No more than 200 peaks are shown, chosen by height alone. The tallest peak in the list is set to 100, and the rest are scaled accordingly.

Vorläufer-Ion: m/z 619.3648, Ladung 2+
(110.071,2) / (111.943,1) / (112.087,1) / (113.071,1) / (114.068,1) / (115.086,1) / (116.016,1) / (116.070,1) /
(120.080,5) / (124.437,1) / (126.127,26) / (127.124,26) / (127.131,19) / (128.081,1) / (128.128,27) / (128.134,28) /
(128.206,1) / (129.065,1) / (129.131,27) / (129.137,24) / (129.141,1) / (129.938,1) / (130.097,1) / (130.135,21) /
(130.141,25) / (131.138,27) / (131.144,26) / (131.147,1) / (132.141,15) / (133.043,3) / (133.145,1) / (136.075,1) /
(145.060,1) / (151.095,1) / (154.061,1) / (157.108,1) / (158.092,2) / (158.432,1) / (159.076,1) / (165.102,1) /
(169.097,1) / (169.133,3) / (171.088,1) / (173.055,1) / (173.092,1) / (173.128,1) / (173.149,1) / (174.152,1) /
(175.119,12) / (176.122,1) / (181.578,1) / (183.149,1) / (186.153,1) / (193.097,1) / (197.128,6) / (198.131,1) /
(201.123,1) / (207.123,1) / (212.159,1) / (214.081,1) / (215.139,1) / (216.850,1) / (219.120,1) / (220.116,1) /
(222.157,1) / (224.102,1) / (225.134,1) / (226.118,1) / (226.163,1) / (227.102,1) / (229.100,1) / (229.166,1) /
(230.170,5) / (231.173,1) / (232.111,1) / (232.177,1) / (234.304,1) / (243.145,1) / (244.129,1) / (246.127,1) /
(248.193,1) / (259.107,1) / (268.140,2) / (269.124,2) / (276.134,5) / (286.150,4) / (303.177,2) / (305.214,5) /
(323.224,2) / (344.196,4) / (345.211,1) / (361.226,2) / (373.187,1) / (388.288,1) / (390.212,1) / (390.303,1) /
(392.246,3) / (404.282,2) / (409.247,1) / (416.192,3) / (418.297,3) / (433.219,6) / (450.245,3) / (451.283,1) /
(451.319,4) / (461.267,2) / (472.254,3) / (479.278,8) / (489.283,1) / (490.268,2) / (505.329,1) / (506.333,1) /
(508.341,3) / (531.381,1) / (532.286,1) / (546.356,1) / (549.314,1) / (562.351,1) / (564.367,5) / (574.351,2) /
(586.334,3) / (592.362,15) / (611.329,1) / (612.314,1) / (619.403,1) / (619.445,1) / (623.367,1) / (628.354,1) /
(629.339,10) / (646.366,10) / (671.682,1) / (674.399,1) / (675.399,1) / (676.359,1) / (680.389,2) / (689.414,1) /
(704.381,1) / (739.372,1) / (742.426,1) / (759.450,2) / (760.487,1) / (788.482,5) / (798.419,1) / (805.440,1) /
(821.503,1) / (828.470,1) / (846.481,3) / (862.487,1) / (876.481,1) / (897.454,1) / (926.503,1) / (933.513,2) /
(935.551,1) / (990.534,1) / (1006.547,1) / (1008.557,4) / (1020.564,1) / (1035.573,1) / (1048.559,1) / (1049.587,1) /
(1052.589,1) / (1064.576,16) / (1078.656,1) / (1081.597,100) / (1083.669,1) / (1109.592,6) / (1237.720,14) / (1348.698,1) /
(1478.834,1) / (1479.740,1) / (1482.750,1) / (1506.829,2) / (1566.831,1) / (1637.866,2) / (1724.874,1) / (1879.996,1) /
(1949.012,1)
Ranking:
* [TMTpro]-SSIPVFQR (0.99)
Modified residues: a TMTpro tag on the N-terminus
Precursor error: -0.1 ppm
Bonds covered: 7 of 7
Source protein: Neutral alpha-glucosidase AB (Ganab, Q8BHN3)
Location: 798-805
Organism: Mus musculus
Cleavage: one end was not made by the enzyme
Matched peaks: Imm-R-NH3 (112.09), Imm-F (120.08), tag reporter (126.13), tag reporter (127.12), tag reporter (127.13), tag reporter (128.13), tag reporter (128.13), tag reporter (129.13), tag reporter (129.14), tag reporter (129.14), tag reporter (130.14), tag reporter (130.14), tag reporter (131.14), tag reporter (131.14), tag reporter (131.15), tag reporter (132.14), tag reporter (133.15), y1-H2O (157.11), y1-NH3 (158.09), y1 (175.12), y1 13C (176.12), y2-NH3 (286.15), y2 (303.18), cleaved tag (305.21), int. PVF (344.20), b1 (392.25), y3-NH3 (433.22), y3 (450.25), a2 (451.28), b2-H2O (461.27), int. PVFQ (472.25), b2 (479.28), y4-NH3 (532.29), y4 (549.31), a3 (564.37), b3-H2O (574.35), b3 (592.36), y5-NH3 (629.34), y5 (646.37), b4 (689.41), y6-NH3 (742.43), y6 (759.45), a5 (760.49), b5 (788.48), y7-H2O (828.47), y7 (846.48), b6 (935.55), parent (1237.72)

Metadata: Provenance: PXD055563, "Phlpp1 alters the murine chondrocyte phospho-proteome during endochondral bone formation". This one is from Mus musculus. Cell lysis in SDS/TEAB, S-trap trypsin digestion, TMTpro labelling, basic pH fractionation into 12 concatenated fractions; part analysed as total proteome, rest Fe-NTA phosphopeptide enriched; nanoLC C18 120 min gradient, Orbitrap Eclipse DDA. Sample conditions: material: chondrocytes; extract: total protein (unenriched); fraction: 10. For digestion, trypsin was used.